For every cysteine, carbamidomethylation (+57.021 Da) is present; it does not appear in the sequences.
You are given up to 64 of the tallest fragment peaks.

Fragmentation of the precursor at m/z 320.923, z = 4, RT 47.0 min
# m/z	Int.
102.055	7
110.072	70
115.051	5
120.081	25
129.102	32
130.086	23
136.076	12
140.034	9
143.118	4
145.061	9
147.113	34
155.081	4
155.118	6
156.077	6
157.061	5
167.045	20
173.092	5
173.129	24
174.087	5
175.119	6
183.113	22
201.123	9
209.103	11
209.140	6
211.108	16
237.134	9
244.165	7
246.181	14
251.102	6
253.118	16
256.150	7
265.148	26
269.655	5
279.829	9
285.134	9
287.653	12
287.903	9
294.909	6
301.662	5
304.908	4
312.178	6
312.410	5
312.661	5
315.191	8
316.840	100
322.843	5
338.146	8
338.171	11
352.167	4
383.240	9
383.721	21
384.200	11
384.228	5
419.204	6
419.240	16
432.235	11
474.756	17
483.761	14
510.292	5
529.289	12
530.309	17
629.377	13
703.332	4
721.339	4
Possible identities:
  NSLEAHVFHVK (confidence 99%)
Modified residues: none
Monoisotopic mass: 1279.6673 Da
Share of listed intensity explained: 44%
Source protein: Heat shock 70 kDa protein 6 (HSPA6, P17066)
Taxon: Homo sapiens
Observed mass: 1279.663 Da
Annotation:
y_1 147.113
y_2 246.181
y_3 383.240
y_4 530.309
y_5 629.377
y_5++ 315.191
y_6++ 383.721
y_6+++ 256.150
y_7++ 419.240
y_7+++ 279.829
y_8++ 483.761
y_8+++ 322.843
y_1-H2O 129.102
y_1-NH3 130.086
y_8-H2O++ 474.756
a_2 174.087
int(EAH) 338.146
int(HVF) 384.200
immonium E 102.055
immonium H 110.072
immonium F 120.081

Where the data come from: Organism: Homo sapiens. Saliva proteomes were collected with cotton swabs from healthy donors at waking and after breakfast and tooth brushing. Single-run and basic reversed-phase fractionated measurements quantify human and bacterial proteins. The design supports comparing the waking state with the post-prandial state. Conditions of this sample: material: saliva; clinical group: healthy; fraction: 7. Proteins were cut into peptides with trypsin. How were the ions fragmented? By HCD.